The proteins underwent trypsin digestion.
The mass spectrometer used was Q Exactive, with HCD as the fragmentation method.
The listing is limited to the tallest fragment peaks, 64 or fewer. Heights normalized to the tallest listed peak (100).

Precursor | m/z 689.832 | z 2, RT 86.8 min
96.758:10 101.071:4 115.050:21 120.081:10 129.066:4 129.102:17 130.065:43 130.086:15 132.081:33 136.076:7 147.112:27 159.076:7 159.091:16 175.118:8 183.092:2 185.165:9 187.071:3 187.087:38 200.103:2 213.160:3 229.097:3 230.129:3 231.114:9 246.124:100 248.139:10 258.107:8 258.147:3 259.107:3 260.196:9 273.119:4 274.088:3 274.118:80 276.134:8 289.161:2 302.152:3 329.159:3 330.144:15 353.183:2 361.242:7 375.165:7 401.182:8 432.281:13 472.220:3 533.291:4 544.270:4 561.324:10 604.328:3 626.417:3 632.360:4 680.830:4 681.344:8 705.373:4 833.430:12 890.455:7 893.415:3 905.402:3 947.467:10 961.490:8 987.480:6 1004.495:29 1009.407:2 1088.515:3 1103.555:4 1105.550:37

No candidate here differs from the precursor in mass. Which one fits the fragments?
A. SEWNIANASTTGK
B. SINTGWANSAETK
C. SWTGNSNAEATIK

C; SWTGNSNAEATIK. How many b and y ions does each candidate match? 1 for A, 1 for B and 12 for C.

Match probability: 99%
Annotated peaks: 246.124 (a2); 274.118 (b2); 1105.550 (y11); 1004.495 (y10); 147.112 (y1); 129.102 (y1-H2O); 159.091 (W immonium); 130.086 (y1-NH3); 432.281 (y4); 833.430 (y8); 947.467 (y9); 561.324 (y5); 260.196 (y2); 361.242 (y3); 375.165 (b3); 159.076 (int(TG)); 987.480 (y10-NH3); 273.119 (int(TGN)); 680.830 (p-H2O 2+); 544.270 (y11-H2O 2+); 632.360 (y6); 1088.515 (y11-NH3)
Probable second peptide in the scan: QFAAANATAGTVEK, 2+, precursor 689.85. Ions: 276.134 (b2); 533.291 (y5); 604.328 (y6); 705.373 (y7); 890.455 (y9); 961.490 (y10)